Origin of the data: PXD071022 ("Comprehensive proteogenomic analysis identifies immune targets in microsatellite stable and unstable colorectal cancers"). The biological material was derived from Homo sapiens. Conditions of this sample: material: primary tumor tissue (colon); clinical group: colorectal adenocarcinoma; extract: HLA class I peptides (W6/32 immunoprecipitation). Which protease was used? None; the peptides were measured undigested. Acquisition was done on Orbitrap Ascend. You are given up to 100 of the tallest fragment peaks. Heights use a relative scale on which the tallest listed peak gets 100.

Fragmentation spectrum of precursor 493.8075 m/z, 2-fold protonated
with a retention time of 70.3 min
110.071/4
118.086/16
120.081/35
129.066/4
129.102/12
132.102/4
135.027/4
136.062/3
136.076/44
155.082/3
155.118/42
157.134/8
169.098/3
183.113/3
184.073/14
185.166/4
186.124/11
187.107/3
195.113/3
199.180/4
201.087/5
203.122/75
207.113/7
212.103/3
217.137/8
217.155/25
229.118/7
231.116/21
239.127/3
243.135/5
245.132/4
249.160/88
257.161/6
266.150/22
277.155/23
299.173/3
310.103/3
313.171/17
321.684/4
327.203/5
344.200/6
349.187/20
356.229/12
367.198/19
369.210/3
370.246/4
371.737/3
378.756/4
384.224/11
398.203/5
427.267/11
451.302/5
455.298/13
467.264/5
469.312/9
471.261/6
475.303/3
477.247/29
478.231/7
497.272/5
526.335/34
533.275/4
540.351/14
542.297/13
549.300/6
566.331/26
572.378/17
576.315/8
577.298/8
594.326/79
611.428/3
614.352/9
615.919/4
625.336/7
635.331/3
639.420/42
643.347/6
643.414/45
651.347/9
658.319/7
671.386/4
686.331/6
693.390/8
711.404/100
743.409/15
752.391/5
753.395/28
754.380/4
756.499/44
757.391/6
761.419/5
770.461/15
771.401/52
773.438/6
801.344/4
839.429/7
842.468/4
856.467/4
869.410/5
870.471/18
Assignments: 118.09 y1, 203.12 a2, 217.16 y2, 231.12 b2, 344.20 b3, 378.76 y8^2+, 572.38 y6, 643.41 y7, 756.50 y8, 770.46 b8
Putative peptide: VMIAGKVAVV 95%
Modifications: none; Formula: C45H83N11O11S; Precursor error: +1.0 ppm; Share of listed intensity explained: 19%; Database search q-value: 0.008
Further peaks fit a co-eluting peptide: YLPPATQVV, charge 2, m/z 494.28; its peaks: 277.16 b2, 471.26 b4, 542.30 b5, 614.35 y6, 643.35 b6, 711.40 y7, 771.40 b7, 870.47 b8